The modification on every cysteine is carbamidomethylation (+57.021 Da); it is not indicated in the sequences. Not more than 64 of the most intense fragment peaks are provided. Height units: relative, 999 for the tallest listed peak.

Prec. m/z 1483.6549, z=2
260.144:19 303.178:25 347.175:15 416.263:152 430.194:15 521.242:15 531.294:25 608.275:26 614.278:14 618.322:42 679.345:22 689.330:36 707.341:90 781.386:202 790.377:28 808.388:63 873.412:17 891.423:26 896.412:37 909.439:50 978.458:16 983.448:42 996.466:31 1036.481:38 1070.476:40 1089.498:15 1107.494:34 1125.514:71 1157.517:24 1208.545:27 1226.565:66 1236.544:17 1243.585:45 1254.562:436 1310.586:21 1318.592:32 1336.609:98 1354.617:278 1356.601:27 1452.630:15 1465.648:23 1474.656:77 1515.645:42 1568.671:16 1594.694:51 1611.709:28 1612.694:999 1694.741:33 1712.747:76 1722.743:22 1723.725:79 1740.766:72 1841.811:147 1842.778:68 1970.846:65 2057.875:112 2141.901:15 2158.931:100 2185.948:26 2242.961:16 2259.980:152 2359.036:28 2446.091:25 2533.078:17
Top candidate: MKSSSSVTTSETQPCTPSSSDYSDLQR
Confidence in the match: high, 99%
Chemical formula: C118H192N34O51S2; Theoretical neutral mass: 2965.2917 Da; Error: +1.2 ppm; Intensity explained: 93%; Bond coverage: 24 of 26; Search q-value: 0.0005; Source protein: Vasodilator-stimulated phosphoprotein (VASP, P50552); Protein positions: 320-346; Stretches of unproven order: M1-K2, Q26-R27
Identified fragments: 1612.694 (y14) | 1254.562 (y11) | 1354.617 (b13) | 781.386 (y6) | 2259.980 (y20) | 416.263 (y3) | 1841.811 (y16) | 2057.875 (y18) | 2158.931 (y19) | 1336.609 (b13-H2O) | 707.341 (b7) | 1723.725 (y15-NH3) | 1474.656 (precursor-H2O²⁺) | 1712.747 (b16) | 1740.766 (y15) | 1125.514 (b11) | 1226.565 (b12) | 1970.846 (y17) | 808.388 (b8) | 1594.694 (b15-NH3) | 909.439 (b9) | 618.322 (y5) | 1515.645 (y13) | 983.448 (y8) | 1070.476 (y9) | 896.412 (y7) | 689.330 (b7-H2O) | 1107.494 (b11-H2O) | 1694.741 (b16-H2O) | 996.466 (b10) | 1611.709 (b15) | 2359.036 (y21) | 790.377 (b8-H2O) | 1208.545 (b12-H2O) | 2185.948 (b21) | 608.275 (b6) | 891.423 (b9-H2O) | 303.178 (y2) | 531.294 (y4) | 2446.091 (y22) | 1157.517 (y10) | 1722.743 (y15-H2O) | 679.345 (a7) | 1310.586 (y24²⁺) | 260.144 (b2) | 2533.078 (y23) | 1236.544 (y11-H2O) | 978.458 (b10-H2O) | 2242.961 (y20-NH3) | 2141.901 (y19-NH3) | 521.242 (b5) | 347.175 (b3)

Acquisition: Species of origin: Homo sapiens. Experimental condition: strain: HEK293; material: immunoprecipitated Myc-VASP gel band; genotype: overexpression of Myc-tagged human VASP; treatment: MG-132; dose: 10 µM; time: 1 h; extract: Myc immunoprecipitation. Protein digestion was performed with trypsin. Fragmentation by HCD; spectra measured on Q Exactive HF.